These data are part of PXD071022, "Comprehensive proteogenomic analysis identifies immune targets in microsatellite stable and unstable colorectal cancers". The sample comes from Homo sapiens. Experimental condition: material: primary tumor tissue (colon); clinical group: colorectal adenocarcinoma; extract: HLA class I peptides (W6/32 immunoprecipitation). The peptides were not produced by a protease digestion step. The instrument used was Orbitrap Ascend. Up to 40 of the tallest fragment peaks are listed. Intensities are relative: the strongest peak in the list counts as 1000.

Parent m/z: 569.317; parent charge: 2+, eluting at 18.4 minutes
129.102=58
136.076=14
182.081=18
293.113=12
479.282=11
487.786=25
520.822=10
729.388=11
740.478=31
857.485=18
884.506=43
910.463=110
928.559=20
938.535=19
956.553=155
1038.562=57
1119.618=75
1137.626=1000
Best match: VKKRLDSEY - confident
Calculated monoisotopic mass: 1136.6190 Da | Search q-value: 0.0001 | Protein's organism: Homo sapiens | Observed mass: 1136.619 Da
Annotated peaks:
129.102=58 = ?
136.076=14 = immonium Y
182.081=18 = y1
293.113=12 = y2-H2O
479.282=11 = ?
487.786=25 = ?
520.822=10 = ?
729.388=11 = ?
740.478=31 = b6
857.485=18 = ?
884.506=43 = ?
910.463=110 = y7
928.559=20 = a8
938.535=19 = b8-H2O
956.553=155 = b8
1038.562=57 = y8
1119.618=75 = ?
1137.626=1000 = precursor